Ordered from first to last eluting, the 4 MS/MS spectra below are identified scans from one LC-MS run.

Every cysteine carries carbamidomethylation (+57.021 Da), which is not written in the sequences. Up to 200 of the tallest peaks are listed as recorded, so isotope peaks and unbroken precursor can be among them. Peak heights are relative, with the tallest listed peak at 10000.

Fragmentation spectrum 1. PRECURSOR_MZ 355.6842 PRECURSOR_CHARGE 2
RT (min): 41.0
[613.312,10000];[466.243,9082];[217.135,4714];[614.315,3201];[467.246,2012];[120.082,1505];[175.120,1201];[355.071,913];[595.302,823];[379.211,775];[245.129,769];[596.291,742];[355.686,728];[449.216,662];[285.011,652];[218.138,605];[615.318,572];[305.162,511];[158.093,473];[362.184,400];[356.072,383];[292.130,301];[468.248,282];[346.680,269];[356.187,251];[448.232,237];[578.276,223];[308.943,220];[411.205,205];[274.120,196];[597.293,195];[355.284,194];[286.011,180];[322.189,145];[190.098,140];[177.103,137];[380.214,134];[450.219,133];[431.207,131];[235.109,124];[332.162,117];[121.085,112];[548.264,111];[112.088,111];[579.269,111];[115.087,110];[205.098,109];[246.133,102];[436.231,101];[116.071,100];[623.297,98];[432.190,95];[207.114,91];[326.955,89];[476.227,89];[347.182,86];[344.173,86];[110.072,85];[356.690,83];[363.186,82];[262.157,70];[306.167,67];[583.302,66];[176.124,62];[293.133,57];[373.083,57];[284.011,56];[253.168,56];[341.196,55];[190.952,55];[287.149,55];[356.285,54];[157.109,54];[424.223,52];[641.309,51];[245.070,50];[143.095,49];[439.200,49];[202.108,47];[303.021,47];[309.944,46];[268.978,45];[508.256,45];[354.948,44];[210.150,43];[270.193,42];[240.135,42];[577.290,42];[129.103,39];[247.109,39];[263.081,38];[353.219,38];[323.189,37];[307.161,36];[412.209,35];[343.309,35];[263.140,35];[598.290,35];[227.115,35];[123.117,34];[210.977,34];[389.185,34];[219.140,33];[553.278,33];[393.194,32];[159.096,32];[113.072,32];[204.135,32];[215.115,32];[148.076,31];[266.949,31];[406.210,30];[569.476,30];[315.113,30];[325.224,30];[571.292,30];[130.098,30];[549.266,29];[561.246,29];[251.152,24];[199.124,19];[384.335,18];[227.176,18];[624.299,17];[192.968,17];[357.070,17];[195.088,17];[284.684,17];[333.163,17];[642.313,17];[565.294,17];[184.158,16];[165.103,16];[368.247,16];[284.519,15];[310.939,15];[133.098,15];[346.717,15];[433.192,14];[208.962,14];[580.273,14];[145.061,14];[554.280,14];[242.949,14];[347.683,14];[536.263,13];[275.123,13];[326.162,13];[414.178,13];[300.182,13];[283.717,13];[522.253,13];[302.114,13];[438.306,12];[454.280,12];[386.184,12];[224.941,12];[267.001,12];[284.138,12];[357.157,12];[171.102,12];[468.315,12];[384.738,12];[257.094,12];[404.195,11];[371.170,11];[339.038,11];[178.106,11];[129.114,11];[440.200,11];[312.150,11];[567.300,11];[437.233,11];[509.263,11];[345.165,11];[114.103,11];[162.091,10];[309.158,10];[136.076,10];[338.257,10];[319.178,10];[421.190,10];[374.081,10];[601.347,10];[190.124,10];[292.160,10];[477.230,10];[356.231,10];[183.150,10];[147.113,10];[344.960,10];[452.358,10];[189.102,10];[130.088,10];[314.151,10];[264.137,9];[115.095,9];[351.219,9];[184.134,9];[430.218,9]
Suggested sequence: PFSGFR
Certainty: 0.99
Annotation: immonium R-NH3 112.088 | immonium F 120.082 | immonium F 13C 121.085 | immonium R 129.114 | internal SG 145.061 | y1-H2O 157.109 | y1-NH3 158.093 | y1-NH3 13C 159.096 | y1 175.120 | y1 13C 176.124 | internal GF-CO 177.103 | internal GF-CO 13C 178.106 | internal GF 205.098 | internal FS-CO 207.114 | a2 217.135 | a2 13C 218.138 | a2 13C2 219.140 | internal FS 235.109 | b2 245.129 | b2 13C 246.133 | internal FSG-H2O 274.120 | internal FSG-H2O 13C 275.123 | internal FSG 292.130 | internal FSG 13C 293.133 | y2-NH3 305.162 | y2-NH3 13C 306.167 | y5^2+ 307.161 | b3-H2O 314.151 | y2 322.189 | b3 332.162 | b3 13C 333.163 | parent-H2O^2+ 346.680 | parent-H2O^2+ 13C 347.182 | parent-H2O^2+ 13C2 347.683 | parent^2+ 355.686 | parent^2+ 13C 356.187 | parent^2+ 13C2 356.690 | y3-NH3 362.184 | y3-NH3 13C 363.186 | b4-H2O 371.170 | y3 379.211 | y3 13C 380.214 | b4 389.185 | internal FSGF 439.200 | internal FSGF 13C 440.200 | y4-H2O 448.232 | y4-NH3 449.216 | y4-NH3 13C 450.219 | y4 466.243 | y4 13C 467.246 | y4 13C2 468.248 | y5-H2O 595.302 | y5-NH3 596.291 | y5-NH3 13C 597.293 | y5 613.312 | y5 13C 614.315 | y5 13C2 615.318

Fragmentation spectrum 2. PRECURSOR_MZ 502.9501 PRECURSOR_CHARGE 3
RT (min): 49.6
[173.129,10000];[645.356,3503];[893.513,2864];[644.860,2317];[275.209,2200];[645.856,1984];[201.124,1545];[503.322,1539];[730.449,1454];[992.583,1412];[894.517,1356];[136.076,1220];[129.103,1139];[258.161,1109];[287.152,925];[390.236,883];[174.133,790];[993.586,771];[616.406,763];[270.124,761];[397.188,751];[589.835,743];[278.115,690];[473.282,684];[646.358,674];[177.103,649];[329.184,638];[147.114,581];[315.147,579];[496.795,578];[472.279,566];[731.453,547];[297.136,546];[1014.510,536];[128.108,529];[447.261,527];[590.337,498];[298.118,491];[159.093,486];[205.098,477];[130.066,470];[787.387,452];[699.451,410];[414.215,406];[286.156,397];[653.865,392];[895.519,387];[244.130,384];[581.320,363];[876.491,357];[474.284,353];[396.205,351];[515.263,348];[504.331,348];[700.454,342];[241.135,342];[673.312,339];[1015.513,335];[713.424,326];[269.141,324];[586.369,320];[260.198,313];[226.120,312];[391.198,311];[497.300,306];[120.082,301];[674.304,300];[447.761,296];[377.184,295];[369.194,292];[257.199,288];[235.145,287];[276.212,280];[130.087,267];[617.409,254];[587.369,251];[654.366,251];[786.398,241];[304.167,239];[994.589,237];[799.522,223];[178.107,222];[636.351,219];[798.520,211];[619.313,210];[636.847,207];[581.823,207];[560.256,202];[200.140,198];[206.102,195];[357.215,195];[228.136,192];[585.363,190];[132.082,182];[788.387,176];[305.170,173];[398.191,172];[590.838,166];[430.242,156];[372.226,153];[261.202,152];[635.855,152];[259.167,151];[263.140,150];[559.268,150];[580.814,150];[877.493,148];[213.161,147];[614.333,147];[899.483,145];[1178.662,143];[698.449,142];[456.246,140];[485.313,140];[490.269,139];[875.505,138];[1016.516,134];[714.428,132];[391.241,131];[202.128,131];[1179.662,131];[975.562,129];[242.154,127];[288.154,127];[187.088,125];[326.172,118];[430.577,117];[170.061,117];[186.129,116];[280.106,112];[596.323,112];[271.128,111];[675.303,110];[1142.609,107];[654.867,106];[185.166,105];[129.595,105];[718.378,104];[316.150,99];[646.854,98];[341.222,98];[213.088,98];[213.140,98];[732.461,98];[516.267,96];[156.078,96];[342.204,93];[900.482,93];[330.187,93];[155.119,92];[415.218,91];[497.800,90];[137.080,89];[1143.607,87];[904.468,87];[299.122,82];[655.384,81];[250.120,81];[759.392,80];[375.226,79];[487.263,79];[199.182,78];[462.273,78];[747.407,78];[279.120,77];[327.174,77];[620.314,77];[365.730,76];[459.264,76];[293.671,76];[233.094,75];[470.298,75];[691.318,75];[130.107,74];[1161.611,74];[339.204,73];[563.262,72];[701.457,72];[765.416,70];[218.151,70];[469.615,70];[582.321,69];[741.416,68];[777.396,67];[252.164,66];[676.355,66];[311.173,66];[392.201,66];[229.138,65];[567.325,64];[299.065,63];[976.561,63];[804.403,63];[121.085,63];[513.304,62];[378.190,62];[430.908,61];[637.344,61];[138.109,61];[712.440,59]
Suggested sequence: SIQWVYNILDKK
Certainty: 0.99
Annotation: y1-H2O 129.103 | y2-NH3^2+ 129.595 | y1-NH3 130.087 | immonium Y 136.076 | immonium Y 13C 137.080 | y2^2+ 138.109 | y1 147.114 | immonium W 159.093 | a2 173.129 | a2 13C 174.133 | internal NI-CO 200.140 | b2 201.124 | b2 13C 202.128 | internal NI 228.136 | internal NI 13C 229.138 | internal VY-CO 235.145 | internal DK 244.130 | internal YN-CO 250.120 | y4^2+ 252.164 | y2-H2O 257.199 | internal WV-CO 258.161 | internal WV-CO 13C 259.167 | internal VY 263.140 | y2 275.209 | y2 13C 276.212 | internal YN 278.115 | internal YN 13C 279.120 | internal WV 286.156 | internal QW-CO 287.152 | internal QW-CO 13C 288.154 | b3-H2O 311.173 | internal QW 315.147 | internal QW 13C 316.150 | b3 329.184 | b3 13C 330.187 | internal NIL 341.222 | internal ILD 342.204 | y6-NH3^2+ 357.215 | y6^2+ 365.730 | y3-H2O 372.226 | internal VYN 377.184 | internal VYN 13C 378.190 | y3 390.236 | internal YNI 391.198 | y3 13C 391.241 | internal YNI 13C 392.201 | internal QWV 414.215 | internal QWV 13C 415.218 | y7^2+ 447.261 | y7^2+ 13C 447.761 | internal NILD 456.246 | internal ILDK 470.298 | y4-H2O 485.313 | internal VYNI 490.269 | y8^2+ 496.795 | y8^2+ 13C 497.300 | y8^2+ 13C2 497.800 | b4 515.263 | b4 13C 516.267 | internal WVYN 563.262 | y9-NH3^2+ 581.320 | y9-NH3^2+ 13C 581.823 | y9-NH3^2+ 13C2 582.321 | y9^2+ 589.835 | y9^2+ 13C 590.337 | y9^2+ 13C2 590.838 | b5-H2O 596.323 | b5 614.333 | y5 616.406 | y5 13C 617.409 | y10-H2O^2+ 644.860 | y10-NH3^2+ 645.356 | y10-NH3^2+ 13C 645.856 | y10-NH3^2+ 13C2 646.358 | y10-NH3^2+ 13C3 646.854 | y10^2+ 653.865 | y10^2+ 13C 654.366 | y10^2+ 13C2 654.867 | y6-H2O 712.440 | y6-NH3 713.424 | y6-NH3 13C 714.428 | y6 730.449 | y6 13C 731.453 | y6 13C2 732.461 | b6-H2O 759.392 | b6 777.396 | y7-H2O 875.505 | y7-NH3 876.491 | y7-NH3 13C 877.493 | y7 893.513 | y7 13C 894.517 | y7 13C2 895.519 | y8-NH3 975.562 | y8-NH3 13C 976.561 | y8 992.583 | y8 13C 993.586 | y8 13C2 994.589 | y9 1178.662 | y9 13C 1179.662

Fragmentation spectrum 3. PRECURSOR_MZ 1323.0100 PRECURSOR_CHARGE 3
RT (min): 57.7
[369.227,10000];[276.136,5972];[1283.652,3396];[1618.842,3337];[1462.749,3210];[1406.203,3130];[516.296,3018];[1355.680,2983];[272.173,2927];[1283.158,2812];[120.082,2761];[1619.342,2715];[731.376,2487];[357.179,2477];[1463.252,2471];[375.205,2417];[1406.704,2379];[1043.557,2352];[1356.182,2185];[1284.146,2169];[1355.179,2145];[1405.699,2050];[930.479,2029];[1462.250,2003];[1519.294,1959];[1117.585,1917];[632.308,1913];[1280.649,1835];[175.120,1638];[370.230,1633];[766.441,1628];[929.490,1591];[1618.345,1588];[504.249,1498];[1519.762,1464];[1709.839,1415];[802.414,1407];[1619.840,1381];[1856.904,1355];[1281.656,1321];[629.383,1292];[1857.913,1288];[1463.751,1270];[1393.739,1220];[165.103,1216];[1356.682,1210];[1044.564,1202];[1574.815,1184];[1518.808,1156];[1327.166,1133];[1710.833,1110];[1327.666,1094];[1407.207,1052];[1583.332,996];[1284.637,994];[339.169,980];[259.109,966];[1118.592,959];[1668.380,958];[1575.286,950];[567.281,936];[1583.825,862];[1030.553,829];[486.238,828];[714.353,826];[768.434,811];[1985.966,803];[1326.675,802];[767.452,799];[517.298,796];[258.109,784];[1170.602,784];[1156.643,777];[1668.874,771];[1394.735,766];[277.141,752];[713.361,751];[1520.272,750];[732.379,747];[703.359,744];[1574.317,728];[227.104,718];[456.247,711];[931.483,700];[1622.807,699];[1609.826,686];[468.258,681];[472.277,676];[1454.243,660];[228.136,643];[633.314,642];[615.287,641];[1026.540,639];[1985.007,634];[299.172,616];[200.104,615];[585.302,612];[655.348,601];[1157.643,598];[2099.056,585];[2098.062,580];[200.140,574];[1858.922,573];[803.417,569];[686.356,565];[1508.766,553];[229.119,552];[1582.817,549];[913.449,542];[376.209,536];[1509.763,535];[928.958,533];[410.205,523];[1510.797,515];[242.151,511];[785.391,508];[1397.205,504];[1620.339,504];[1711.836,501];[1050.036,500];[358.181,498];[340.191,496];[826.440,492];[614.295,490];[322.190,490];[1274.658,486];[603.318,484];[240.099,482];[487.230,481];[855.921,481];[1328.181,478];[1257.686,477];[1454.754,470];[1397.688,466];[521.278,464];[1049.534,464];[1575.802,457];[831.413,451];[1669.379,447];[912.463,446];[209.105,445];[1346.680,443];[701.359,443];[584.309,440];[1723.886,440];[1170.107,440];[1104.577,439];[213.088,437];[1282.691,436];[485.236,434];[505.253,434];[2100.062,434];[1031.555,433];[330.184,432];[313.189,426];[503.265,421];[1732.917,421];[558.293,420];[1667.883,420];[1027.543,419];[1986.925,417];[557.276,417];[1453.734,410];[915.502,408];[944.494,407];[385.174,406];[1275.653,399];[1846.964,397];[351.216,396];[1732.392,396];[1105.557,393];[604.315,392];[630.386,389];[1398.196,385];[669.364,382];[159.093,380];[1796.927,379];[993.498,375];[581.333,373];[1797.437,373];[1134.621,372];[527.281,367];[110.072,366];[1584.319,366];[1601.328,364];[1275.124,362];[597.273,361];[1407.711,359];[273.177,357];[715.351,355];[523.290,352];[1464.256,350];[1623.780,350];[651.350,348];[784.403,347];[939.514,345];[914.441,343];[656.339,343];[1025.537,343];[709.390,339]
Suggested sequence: FQVEQVAQLLTGSPELQLQFSNDIYSTYHLFPPR isolated at M+1
Certainty: 0.90
Annotation: immonium H 110.072 | immonium F 120.082 | y1 175.120 | internal AQ 200.104 | internal QV-CO 200.140 | internal PE 227.104 | internal QV 228.136 | internal VE 229.119 | internal EQ-H2O 240.099 | internal QL 242.151 | internal EQ 258.109 | b2-NH3 259.109 | y2 272.173 | y2 13C 273.177 | b2 276.136 | b2 13C 277.141 | internal QVA 299.172 | internal AQL 313.189 | internal QVE-H2O 339.169 | internal PEL 340.191 | y3-H2O 351.216 | internal QVE 357.179 | internal QVE 13C 358.181 | y3 369.227 | y3 13C 370.230 | b3 375.205 | b3 13C 376.209 | internal VEQV 456.247 | internal QVEQ 485.236 | b4-H2O 486.238 | b4 504.249 | b4 13C 505.253 | y4 516.296 | y4 13C 517.298 | internal PELQL 581.333 | a5 604.315 | b5-H2O 614.295 | b5-NH3 615.287 | y5 629.383 | y5 13C 630.386 | b5 632.308 | b5 13C 633.314 | internal PELQLQ 709.390 | b6-H2O 713.361 | b6-NH3 714.353 | b6-NH3 13C 715.351 | b6 731.376 | b6 13C 732.379 | y6 766.441 | y6 13C 767.452 | b7-H2O 784.403 | b7-NH3 785.391 | b7 802.414 | b7 13C 803.417 | b8-H2O 912.463 | b8-NH3 913.449 | y15^2+ 928.958 | b8 930.479 | b8 13C 931.483 | b9-NH3 1026.540 | b9-NH3 13C 1027.543 | y8 1030.553 | y8 13C 1031.555 | b9 1043.557 | b9 13C 1044.564 | y17^2+ 1049.534 | y17^2+ 13C 1050.036 | y9 1117.585 | y9 13C 1118.592 | b10 1156.643 | b10 13C 1157.643 | y19^2+ 1170.107 | y19^2+ 13C 1170.602 | b11 1257.686 | y10 1280.649 | y10 13C 1281.656 | y21^2+ 1283.158 | y21^2+ 13C 1283.652 | y21^2+ 13C2 1284.146 | y21^2+ 13C3 1284.637 | y22^2+ 1326.675 | y22^2+ 13C 1327.166 | y22^2+ 13C2 1327.666 | y23^2+ 1355.179 | y23^2+ 13C 1355.680 | y23^2+ 13C2 1356.182 | y23^2+ 13C3 1356.682 | y11 1393.739 | y11 13C 1394.735 | y24^2+ 1405.699 | y24^2+ 13C 1406.203 | y24^2+ 13C2 1406.704 | y24^2+ 13C3 1407.207 | y25-NH3^2+ 1453.734 | y25-NH3^2+ 13C 1454.243 | y25-NH3^2+ 13C2 1454.754 | y25^2+ 1462.250 | y25^2+ 13C 1462.749 | y25^2+ 13C2 1463.252 | y25^2+ 13C3 1463.751 | y12 1508.766 | y12 13C 1509.763 | y27-NH3^2+ 1574.317 | y27-NH3^2+ 13C 1574.815 | y27^2+ 1582.817 | y27^2+ 13C 1583.332 | y27^2+ 13C2 1583.825 | y27^2+ 13C3 1584.319 | b15-H2O 1609.826 | y28^2+ 1618.345 | y28^2+ 13C 1618.842 | y28^2+ 13C2 1619.342 | y28^2+ 13C3 1619.840 | y13 1622.807 | y29^2+ 1667.883 | y29^2+ 13C 1668.380 | y29^2+ 13C2 1668.874 | y29^2+ 13C3 1669.379 | y14 1709.839 | y14 13C 1710.833 | y14 13C2 1711.836 | b16-NH3 1723.886 | y15 1856.904 | y15 13C 1857.913 | y15 13C2 1858.922 | y17 2098.062 | y17 13C 2099.056 | y17 13C2 2100.062

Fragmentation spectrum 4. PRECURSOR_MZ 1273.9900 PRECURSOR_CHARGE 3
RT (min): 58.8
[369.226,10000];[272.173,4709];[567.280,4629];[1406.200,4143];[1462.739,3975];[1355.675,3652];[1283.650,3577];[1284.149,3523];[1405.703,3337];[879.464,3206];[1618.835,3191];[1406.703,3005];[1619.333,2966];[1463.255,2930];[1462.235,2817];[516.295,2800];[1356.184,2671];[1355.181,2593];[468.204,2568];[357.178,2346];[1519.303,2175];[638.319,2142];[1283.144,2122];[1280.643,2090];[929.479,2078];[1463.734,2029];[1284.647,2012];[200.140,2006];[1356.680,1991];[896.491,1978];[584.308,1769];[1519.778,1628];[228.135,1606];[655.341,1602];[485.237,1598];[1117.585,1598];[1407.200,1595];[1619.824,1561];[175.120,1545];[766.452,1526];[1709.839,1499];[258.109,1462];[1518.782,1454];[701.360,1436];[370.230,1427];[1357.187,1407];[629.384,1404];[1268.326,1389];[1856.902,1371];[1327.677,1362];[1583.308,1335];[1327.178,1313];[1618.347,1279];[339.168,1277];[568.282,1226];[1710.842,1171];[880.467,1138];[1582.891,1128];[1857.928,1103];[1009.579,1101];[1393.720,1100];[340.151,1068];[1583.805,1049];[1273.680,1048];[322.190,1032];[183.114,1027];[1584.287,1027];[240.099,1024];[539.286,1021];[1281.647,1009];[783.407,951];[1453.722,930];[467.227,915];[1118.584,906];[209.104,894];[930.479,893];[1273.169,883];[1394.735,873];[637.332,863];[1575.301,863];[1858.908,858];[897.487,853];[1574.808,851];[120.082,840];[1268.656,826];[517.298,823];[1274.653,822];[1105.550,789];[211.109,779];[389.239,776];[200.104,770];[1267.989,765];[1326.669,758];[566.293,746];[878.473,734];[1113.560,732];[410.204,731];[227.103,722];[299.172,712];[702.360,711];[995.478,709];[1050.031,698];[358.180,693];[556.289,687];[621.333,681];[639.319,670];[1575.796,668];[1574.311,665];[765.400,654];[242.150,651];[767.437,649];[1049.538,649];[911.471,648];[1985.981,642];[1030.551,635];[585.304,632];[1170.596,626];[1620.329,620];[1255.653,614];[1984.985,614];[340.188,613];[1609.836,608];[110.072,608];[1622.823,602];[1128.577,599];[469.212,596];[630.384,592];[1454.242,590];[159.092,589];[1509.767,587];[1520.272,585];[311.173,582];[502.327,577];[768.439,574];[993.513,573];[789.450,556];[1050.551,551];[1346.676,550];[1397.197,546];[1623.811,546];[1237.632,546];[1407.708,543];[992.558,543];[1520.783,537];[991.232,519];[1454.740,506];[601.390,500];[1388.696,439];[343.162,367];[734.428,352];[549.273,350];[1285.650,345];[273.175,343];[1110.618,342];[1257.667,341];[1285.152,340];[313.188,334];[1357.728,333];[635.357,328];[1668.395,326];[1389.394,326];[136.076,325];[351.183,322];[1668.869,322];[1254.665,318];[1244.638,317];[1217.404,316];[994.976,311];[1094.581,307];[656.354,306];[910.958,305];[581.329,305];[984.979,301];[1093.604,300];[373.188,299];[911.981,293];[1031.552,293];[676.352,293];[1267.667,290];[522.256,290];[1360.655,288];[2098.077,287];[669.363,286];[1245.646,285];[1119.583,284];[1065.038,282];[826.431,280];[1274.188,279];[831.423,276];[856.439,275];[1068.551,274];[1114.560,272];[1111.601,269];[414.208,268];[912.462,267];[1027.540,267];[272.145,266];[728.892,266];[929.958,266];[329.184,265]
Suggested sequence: QVEQVAQLLTGSPELQLQFSNDIYSTYHLFPPR isolated at M+1
Certainty: 0.90
Annotation: immonium H 110.072 | immonium F 120.082 | immonium Y 136.076 | y1 175.120 | internal AQ 200.104 | a2 200.140 | b2-NH3 211.109 | internal PE 227.103 | b2 228.135 | internal EQ-H2O 240.099 | internal QL 242.150 | internal EQ 258.109 | y2 272.173 | y2 13C 273.175 | internal QVA 299.172 | internal AQL 313.188 | a3 329.184 | b3-H2O 339.168 | b3-NH3 340.151 | internal PEL 340.188 | internal NDI 343.162 | b3 357.178 | b3 13C 358.180 | y3 369.226 | y3 13C 370.230 | b4-H2O 467.227 | b4-NH3 468.204 | b4-NH3 13C 469.212 | b4 485.237 | y4 516.295 | y4 13C 517.298 | b5-H2O 566.293 | b5-NH3 567.280 | b5-NH3 13C 568.282 | internal PELQL 581.329 | b5 584.308 | y5 629.384 | y5 13C 630.384 | b6-H2O 637.332 | b6-NH3 638.319 | b6-NH3 13C 639.319 | b6 655.341 | b7-H2O 765.400 | y6 766.452 | b7 783.407 | b8-H2O 878.473 | b8-NH3 879.464 | b8-NH3 13C 880.467 | b8 896.491 | b8 13C 897.487 | y7-NH3 912.462 | b9-NH3 992.558 | b9 1009.579 | y8 1030.551 | y8 13C 1031.552 | y17^2+ 1049.538 | y17^2+ 13C 1050.031 | b10-NH3 1093.604 | b10 1110.618 | y18^2+ 1113.560 | y9 1117.585 | y9 13C 1118.584 | y9 13C2 1119.583 | b12-NH3 1237.632 | b12 1254.665 | parent-H2O^3+ 1267.667 | parent-NH3^3+ 1267.989 | parent-NH3^3+ 13C 1268.326 | parent-NH3^3+ 13C2 1268.656 | y10 1280.643 | y10 13C 1281.647 | y21^2+ 1283.144 | y21^2+ 13C 1283.650 | y21^2+ 13C2 1284.149 | y21^2+ 13C3 1284.647 | y22^2+ 1326.669 | y22^2+ 13C 1327.178 | y22^2+ 13C2 1327.677 | y23-NH3^2+ 1346.676 | y23^2+ 1355.181 | y23^2+ 13C 1355.675 | y23^2+ 13C2 1356.184 | y23^2+ 13C3 1356.680 | y11 1393.720 | y11 13C 1394.735 | y24-NH3^2+ 1397.197 | y24^2+ 1405.703 | y24^2+ 13C 1406.200 | y24^2+ 13C2 1406.703 | y24^2+ 13C3 1407.200 | y25-NH3^2+ 1453.722 | y25^2+ 1462.235 | y25^2+ 13C 1462.739 | y26-H2O^2+ 1509.767 | y26^2+ 1518.782 | y27-NH3^2+ 1574.311 | y27-NH3^2+ 13C 1574.808 | y27-NH3^2+ 13C2 1575.301 | y27-NH3^2+ 13C3 1575.796 | y28-NH3^2+ 1609.836 | y28^2+ 1618.347 | y28^2+ 13C 1618.835 | y28^2+ 13C2 1619.333 | y28^2+ 13C3 1619.824 | y13 1622.823 | y14 1709.839 | y14 13C 1710.842 | y15 1856.902 | y16 1984.985 | y16 13C 1985.981 | y17 2098.077

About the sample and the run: Organism of origin: Homo sapiens. The technique used to fragment the peptides was HCD.